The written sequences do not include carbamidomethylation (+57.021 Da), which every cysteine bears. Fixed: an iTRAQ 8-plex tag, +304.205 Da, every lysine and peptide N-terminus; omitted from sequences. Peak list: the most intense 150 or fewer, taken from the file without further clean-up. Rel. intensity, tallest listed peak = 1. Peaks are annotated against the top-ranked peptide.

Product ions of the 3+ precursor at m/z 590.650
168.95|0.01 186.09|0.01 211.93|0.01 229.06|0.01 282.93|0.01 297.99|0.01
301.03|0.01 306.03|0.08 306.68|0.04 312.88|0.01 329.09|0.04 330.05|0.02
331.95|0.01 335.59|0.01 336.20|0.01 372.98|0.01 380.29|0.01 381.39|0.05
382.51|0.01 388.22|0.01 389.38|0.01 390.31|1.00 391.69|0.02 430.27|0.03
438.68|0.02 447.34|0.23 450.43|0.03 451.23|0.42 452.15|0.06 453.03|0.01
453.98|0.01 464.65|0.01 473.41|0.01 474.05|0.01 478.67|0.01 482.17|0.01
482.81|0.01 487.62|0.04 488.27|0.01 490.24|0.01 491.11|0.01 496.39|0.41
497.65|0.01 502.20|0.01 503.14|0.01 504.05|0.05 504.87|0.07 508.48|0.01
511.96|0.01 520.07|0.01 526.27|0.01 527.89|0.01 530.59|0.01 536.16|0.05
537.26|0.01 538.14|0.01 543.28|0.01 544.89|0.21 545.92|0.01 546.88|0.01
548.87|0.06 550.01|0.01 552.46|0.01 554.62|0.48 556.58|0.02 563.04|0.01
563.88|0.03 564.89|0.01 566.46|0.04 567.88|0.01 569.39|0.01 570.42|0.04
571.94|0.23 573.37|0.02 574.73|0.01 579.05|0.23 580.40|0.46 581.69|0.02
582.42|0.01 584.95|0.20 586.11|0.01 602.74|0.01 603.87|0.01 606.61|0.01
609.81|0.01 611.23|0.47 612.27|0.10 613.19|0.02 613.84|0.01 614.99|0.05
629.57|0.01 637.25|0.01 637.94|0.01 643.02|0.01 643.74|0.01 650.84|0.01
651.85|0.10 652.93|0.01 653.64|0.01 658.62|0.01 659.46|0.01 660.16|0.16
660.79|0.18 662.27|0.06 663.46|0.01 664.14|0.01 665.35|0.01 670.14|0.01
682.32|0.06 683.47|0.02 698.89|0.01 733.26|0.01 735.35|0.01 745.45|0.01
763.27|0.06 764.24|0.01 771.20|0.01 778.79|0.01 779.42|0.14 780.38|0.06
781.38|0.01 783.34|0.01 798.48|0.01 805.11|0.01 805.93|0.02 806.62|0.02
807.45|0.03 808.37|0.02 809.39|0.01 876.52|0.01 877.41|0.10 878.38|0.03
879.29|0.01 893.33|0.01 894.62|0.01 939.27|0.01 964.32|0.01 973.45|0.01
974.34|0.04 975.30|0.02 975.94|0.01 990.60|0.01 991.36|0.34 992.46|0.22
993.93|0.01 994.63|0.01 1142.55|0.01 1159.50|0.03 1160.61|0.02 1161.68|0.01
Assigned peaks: 451.23 is y1 | 611.23 is y2 | 682.32 is y3 | 779.42 is y4 | 390.31 is y4 2+ | 447.34 is y5 2+ | 554.62 is y7 2+ | 662.27 is b3 | 763.27 is b4 | 877.41 is b5 | 991.36 is b6 | 496.39 is b6 2+ | 544.89 is b7 2+ | 1159.50 is b8 | 580.40 is b8 2+ | 660.79 is b9 2+ | 430.27 is b5-H2O 2+ | 974.34 is b6-NH3 | 584.95 is precursor-H2O 3+ | 452.15 is y1 isotope | 612.27 is y2 isotope | 663.46 is b3 isotope | 683.47 is y3 isotope | 764.24 is b4 isotope | 780.38 is y4 isotope | 878.38 is b5 isotope | 975.30 is b6-NH3 isotope | 992.46 is b6 isotope | 1160.61 is b8 isotope
Candidates, best first:
  DELTNNPACK (prob. 99%)
Explained intensity: 71% | Bond coverage: 7 of 9 | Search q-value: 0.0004 | Order not fixed by the main ion series: D1-L3

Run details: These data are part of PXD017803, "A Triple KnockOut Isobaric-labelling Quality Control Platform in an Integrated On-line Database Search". The sample was sourced from Saccharomyces cerevisiae. The study presents a quality control platform for isobaric-tag (TMTpro) quantification built on a Triple Knock-Out yeast digest standard, in which knockout channels reveal ratio compression from ion interference. Labelled standard digests are acquired with different acquisition methods to compare interference and instrument performance. Digestion enzyme: trypsin. Precursors were fragmented using CID. The fragment scans are low resolution (about ±0.5 m/z).